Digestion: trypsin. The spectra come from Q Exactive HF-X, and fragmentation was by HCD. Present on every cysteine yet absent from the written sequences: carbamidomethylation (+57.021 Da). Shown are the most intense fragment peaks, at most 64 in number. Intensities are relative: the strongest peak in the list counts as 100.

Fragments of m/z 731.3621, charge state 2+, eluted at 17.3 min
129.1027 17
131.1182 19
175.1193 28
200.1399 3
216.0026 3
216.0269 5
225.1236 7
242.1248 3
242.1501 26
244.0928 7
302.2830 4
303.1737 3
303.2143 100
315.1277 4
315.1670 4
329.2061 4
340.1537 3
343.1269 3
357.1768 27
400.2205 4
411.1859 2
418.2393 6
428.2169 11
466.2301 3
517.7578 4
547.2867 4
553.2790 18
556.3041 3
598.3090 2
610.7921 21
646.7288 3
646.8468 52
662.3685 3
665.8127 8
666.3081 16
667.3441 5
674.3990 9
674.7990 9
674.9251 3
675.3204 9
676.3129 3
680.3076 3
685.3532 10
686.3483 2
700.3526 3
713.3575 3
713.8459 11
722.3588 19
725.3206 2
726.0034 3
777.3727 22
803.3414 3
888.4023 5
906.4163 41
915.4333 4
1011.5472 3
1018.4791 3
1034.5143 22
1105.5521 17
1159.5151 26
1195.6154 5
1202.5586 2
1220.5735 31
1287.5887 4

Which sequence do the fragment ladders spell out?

With a charge of 2+, the precursor at m/z 731.3621 amounts to 1460.710 Da as a neutral molecule.

In the y series, reading runs from the C-terminus and begins at water plus a proton (19.018):
y1 175.1193: +156.1015 = R
y2 303.2143: +128.0950 = K
y3 418.2393: +115.0250 = D
y4 547.2867: +129.0474 = E
y6 777.3727: +230.0860 = maybe E + T; order not shown
y7 906.4163: +129.0436 = E
y8 1034.5143: +128.0980 = K
y9 1105.5521: +71.0378 = A
y10 1220.5735: +115.0214 = D
From the end of the y ladder to the whole peptide (MH+): 241.14 = maybe L/I + Q; order not shown

Starting from a proton (1.007), the b series reads from the N-terminus:
b2 242.1501: +241.1428 = maybe L/I + Q; order not shown
b3 357.1768: +115.0267 = D
b4 428.2169: +71.0401 = A
b5 556.3041: +128.0872 = K
b6 685.3532: +129.0491 = E
b8 915.4333: +230.0801 = maybe E + T; order not shown
b10 1159.5151: +244.0818 = maybe D + E, or M(+15.99) + P; order not shown
Whole peptide (MH+, less water) minus the last b ion: 284.19 = maybe K + R; order not shown

That gives <gap 241.1428>DAKE<gap 230.0801>EDKR; these steps do not settle the rest.

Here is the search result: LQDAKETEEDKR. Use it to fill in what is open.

Gap 241.1428 -> LQ (241.143)
Gap 230.0801 -> TE (230.090)
Calculated mass 1460.711 Da; observed 1460.710 Da.

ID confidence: 0.99
Identified fragments: y1 (175.12), y2 (303.21), y3 (418.24), y4 (547.29), y6 (777.37), y7 (906.42), y8 (1034.51), y8^2+ (517.76), y9 (1105.55), y9^2+ (553.28), y10 (1220.57), y10^2+ (610.79), b2 (242.15), b3 (357.18), b4 (428.22), b5 (556.30), b6 (685.35), b8 (915.43), b10 (1159.52), b11 (1287.59), y7-H2O (888.40), y10-H2O (1202.56), y11-H2O^2+ (665.81), y11-NH3^2+ (666.31), b2-NH3 (225.12), b3-NH3 (340.15), b4-NH3 (411.19), b6-H2O (667.34), a4 (400.22), precursor-H2O^2+ (722.36), int(AK) (200.14), int(QD) (244.09), int(QDA) (315.13), int(DAK) (315.17)